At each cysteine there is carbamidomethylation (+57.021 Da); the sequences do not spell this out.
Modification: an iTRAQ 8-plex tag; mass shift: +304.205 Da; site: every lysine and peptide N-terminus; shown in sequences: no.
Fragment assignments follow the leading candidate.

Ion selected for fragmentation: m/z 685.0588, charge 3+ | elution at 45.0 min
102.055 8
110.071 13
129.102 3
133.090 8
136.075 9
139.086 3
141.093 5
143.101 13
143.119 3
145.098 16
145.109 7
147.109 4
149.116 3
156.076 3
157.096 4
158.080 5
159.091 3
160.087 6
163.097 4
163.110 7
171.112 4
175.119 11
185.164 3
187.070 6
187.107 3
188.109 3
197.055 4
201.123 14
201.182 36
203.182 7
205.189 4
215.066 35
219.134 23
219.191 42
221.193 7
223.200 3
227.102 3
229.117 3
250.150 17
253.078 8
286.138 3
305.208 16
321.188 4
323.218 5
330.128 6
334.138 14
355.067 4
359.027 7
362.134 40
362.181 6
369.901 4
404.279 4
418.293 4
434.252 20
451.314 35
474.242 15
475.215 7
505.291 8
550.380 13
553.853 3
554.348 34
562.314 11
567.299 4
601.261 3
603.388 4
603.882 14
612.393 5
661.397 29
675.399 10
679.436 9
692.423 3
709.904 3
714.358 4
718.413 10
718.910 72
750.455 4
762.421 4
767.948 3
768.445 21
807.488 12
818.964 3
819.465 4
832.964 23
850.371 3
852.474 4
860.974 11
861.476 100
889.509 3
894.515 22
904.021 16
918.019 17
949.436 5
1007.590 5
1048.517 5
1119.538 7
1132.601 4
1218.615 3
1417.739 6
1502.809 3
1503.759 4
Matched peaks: 219.13 y2; 434.25 b1; 505.29 b2; 562.31 b3; 675.40 b4; 554.35 b5^2; 603.88 b6^2; 661.40 b7^2; 718.91 b8^2; 768.45 b9^2; 832.96 b10^2; 861.48 b11^2; 918.02 b12^2; 102.06 y1-18; 201.12 y2-18; 714.36 y7-18; 709.90 b8-18^2; 852.47 b11-18^2; 286.14 int. VEG; 330.13 int. VDD
Potential peptides:
- EAGIKVDDVEGLVT: 99%
Chemical formula: C76[13C]14H153N21[15N]2O30 | Intensity explained: 39% | From protein: Electron transfer flavoprotein subunit beta (C7M84_007743, A0A3R7R0B0) | Position in protein: 233-246 | Observed mass: 2052.155 Da | Specificity: one end was not made by the enzyme | Residues whose order the peaks leave open: V13-T14

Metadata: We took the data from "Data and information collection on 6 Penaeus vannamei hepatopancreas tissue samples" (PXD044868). The sample comes from Penaeus vannamei. Recorded for this sample: material: hepatopancreas; treatment: white spot syndrome virus infection; time: 12 h post infection. Protein cleavage by trypsin. The experiment used Q Exactive HF as its mass spectrometer.